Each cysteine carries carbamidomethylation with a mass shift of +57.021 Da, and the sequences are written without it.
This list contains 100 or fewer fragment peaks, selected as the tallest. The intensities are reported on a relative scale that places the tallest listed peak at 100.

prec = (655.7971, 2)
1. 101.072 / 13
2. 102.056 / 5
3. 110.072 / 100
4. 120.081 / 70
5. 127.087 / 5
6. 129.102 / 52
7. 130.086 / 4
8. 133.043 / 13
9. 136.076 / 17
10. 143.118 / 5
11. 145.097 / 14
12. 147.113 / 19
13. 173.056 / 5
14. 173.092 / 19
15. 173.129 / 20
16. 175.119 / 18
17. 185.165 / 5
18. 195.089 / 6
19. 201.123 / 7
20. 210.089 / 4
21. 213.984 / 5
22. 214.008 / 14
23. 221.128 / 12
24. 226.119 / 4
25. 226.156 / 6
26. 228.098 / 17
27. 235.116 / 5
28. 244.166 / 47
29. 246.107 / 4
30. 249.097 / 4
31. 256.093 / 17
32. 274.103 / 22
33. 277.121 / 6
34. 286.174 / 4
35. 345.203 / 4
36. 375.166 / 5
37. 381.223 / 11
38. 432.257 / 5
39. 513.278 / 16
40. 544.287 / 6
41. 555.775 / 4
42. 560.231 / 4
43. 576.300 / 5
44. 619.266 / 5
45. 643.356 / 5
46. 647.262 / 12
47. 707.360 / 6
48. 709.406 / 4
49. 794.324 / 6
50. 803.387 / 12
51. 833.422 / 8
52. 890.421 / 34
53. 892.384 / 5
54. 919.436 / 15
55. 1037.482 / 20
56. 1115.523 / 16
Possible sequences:
1. DGTFSCVYHPK: firm, 99%
Mods: only the fixed ones
Molecular formula: C58H83N15O18S
Calculated mass: 1309.5761 Da
Precursor error: +2.7 ppm
Matched intensity: 60%
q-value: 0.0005
Protein match: Uncharacterized protein (DPMN_118122, A0A9D4JN80)
Position in protein: 503-513
Taxon: Dreissena polymorpha
Precursor neutral mass: 1309.580 Da
Peak identities: y1 at 147.11, y2 at 244.17, y3 at 381.22, y4 at 544.29, y5 at 643.36, y6 at 803.39, y7 at 890.42, y8 at 1037.48, b2 at 173.06, b3 at 274.10, y1-18 at 129.10, y1-17 at 130.09, y2-18 at 226.16, b3-18 at 256.09, a3 at 246.11, internal-CVYH at 560.23, H immonium at 110.07, F immonium at 120.08, C(cam) immonium at 133.04, Y immonium at 136.08

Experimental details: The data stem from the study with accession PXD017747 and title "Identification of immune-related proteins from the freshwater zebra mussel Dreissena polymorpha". Derived from Dreissena polymorpha. The study looks for immune proteins of the zebra mussel Dreissena polymorpha by exposing pooled hemolymph ex vivo for 4 h to the protozoan Cryptosporidium parvum or to RNA poly I:C (a virus mimic), against unexposed controls. Hemocytes and plasma were analysed separately by label-free shotgun proteomics, with five replicates per condition and compartment. The peptides come from proteins digested with trypsin. Instrument for these spectra: Q Exactive HF.